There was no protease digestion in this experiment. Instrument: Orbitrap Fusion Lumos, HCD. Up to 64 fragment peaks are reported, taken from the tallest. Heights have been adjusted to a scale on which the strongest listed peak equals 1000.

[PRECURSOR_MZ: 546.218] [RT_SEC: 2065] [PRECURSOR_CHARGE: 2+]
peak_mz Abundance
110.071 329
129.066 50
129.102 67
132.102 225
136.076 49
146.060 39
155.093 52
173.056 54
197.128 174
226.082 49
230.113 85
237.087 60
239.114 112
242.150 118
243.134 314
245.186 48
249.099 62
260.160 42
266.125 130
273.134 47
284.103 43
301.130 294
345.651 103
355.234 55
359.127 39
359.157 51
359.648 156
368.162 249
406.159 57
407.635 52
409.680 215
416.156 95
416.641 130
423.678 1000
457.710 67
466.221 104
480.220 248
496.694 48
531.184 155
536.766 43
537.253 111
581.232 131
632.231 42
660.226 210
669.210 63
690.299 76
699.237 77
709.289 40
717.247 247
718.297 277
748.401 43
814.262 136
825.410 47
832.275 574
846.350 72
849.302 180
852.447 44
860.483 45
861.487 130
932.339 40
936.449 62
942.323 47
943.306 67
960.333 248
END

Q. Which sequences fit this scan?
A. YHDDEGDQL
Conf.: high
Alternatives: none close

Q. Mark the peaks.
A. {"832.275": "b7", "110.071": "H immonium", "243.134": "y2-NH3", "301.130": "b2", "960.333": "b8", "717.247": "b6", "132.102": "y1", "660.226": "b5", "531.184": "b4", "814.262": "b7-H2O", "416.641": "b7++", "242.150": "y2-H2O", "416.156": "b3", "699.237": "b6-H2O", "943.306": "b8-NH3", "173.056": "GD internal", "407.635": "b7-H2O++", "136.076": "Y immonium", "942.323": "b8-H2O", "273.134": "a2", "632.231": "a5", "260.160": "y2", "932.339": "a8", "359.127": "b6++"}

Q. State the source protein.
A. Unconventional myosin-VIIa (MYO7A, Q13402), residues 1028 to 1036.

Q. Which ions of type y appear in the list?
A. y1 and y2.

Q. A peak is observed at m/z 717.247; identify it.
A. m/z 717.247 is b6: the first 6 residues (YHDDEG), charge 1+.